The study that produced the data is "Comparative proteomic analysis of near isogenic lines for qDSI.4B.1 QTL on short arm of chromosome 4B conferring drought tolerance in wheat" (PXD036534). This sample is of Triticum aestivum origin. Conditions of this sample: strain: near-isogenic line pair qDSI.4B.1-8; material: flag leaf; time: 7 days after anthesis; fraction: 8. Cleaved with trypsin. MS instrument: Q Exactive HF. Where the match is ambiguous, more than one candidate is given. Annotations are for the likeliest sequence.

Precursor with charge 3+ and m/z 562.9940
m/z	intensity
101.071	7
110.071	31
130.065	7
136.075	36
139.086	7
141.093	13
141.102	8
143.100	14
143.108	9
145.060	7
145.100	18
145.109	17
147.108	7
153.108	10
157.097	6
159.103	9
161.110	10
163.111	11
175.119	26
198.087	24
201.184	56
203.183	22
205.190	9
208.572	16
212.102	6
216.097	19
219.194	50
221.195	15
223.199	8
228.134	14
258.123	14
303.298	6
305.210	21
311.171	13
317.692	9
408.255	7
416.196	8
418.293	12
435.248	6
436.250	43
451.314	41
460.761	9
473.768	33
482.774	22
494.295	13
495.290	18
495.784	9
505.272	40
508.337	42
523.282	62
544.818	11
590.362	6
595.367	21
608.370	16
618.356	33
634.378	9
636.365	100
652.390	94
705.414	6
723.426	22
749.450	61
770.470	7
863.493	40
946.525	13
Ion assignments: 451.31 -> y1 +K(+304.21) | 508.34 -> y2 +G | 595.37 -> y3 +S | 652.39 -> y4 +G | 723.43 -> y5 +A | 436.25 -> b1 +(+304.21)-M | 523.28 -> b2 +S | 636.37 -> b3 +I | 749.45 -> b4 +L | 863.49 -> b5 +N | 634.38 -> y4-H2O | 317.69 -> y4-H2O++ | 705.41 -> y5-H2O | 460.76 -> y7-H2O++ | 505.27 -> b2-H2O | 618.36 -> b3-H2O | 946.53 -> b6-H2O | 408.26 -> a1 | 495.29 -> a2 | 608.37 -> a3 | 145.06 -> int. GS | 198.09 -> int. NT-H2O | 216.10 -> int. NT | 228.13 -> int. LN | 305.21 -> tag ion
Candidates, best first:
1) (+304.21)-MSILNTAGSGK(+304.21) | 99%
Modifications: an iTRAQ 8-plex tag on the N-terminus and an iTRAQ 8-plex tag on K11 | Molecular formula: C58[13C]14H127N19[15N]2O22S | Precursor mass error: +0.4 ppm | Share of listed intensity explained: 57%